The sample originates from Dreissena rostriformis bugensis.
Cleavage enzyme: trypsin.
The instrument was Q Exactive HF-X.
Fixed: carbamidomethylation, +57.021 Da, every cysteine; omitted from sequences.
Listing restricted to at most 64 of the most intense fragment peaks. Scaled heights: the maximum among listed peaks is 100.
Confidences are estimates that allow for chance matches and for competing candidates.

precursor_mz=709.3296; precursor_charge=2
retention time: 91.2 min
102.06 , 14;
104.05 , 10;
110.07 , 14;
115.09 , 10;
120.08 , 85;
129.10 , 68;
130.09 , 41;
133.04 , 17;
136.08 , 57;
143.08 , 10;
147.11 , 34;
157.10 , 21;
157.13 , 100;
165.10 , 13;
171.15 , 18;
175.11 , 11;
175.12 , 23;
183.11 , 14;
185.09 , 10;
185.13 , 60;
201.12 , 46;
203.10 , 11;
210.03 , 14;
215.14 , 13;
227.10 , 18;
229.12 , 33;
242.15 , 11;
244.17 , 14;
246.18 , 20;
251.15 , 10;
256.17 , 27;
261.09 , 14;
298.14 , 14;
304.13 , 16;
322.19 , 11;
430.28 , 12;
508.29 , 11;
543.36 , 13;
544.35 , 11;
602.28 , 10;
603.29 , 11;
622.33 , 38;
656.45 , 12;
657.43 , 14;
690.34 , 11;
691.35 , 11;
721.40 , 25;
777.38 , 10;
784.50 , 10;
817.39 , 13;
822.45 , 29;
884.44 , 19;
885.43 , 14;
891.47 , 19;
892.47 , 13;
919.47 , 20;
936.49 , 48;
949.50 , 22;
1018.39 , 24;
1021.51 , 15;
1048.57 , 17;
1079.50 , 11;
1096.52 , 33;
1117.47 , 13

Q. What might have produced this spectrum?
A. SSFCNTVNSVFR
Assignment confidence: very strong, 99%

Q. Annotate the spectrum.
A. y1 175.12; y2 322.19; y4 508.29; y5 622.33; y6 721.40; y7 822.45; y8 936.49; y9 1096.52; y8-NH3 919.47; y9-NH3 1079.50; b3-H2O 304.13; immonium F 120.08; immonium C(cam) 133.04

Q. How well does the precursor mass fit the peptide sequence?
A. By calculation the m/z is 709.3301, which means an error of -0.7 ppm.

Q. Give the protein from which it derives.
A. TLDc domain-containing protein (DPMN_152218, A0A9D4FMM5, Dreissena polymorpha), residues 247 to 258 (other genes whose proteins hold it: 4).